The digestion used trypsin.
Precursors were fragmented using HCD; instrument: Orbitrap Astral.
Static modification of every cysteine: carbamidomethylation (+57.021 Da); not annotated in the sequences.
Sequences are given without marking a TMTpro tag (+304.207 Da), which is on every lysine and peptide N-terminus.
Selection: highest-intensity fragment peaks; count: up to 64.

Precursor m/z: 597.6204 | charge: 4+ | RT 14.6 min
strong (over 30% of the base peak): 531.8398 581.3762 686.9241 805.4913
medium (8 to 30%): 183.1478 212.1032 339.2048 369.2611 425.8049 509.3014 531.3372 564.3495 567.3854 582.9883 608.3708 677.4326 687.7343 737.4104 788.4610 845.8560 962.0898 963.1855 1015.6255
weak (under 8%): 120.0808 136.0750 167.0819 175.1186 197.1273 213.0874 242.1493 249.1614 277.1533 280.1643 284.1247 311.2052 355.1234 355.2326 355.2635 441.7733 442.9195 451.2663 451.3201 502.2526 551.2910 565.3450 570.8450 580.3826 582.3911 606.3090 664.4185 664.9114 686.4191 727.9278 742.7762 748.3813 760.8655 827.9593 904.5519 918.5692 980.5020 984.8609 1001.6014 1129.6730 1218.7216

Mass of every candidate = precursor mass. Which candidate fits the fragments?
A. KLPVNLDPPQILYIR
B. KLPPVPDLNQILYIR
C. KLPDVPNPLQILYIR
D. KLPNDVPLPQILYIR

Answer: C
Matched ions (b and y): 7 for A, 7 for B, 14 for C and 9 for D.

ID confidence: firm
Annotation: 136.08 is immonium Y | 175.12 is y1+ | 197.13 is internal-VP | 212.10 is internal-PN | 213.09 is internal-PD | 242.15 is internal-LQ | 249.16 is internal-LY-CO | 277.15 is internal-LY | 339.20 is internal-PLQ | 355.23 is internal-LQI | 369.26 is b1++ | 425.80 is b2++ | 451.27 is y3+ | 531.84 is b4++ | 564.35 is y4+ | 565.35 is y9++ | 581.38 is b5++ | 677.43 is y5+ | 686.92 is b7++ | 788.46 is y6-NH3+ | 805.49 is y6+ | 918.57 is y7+ | 1015.63 is y8+ | 1129.67 is y9+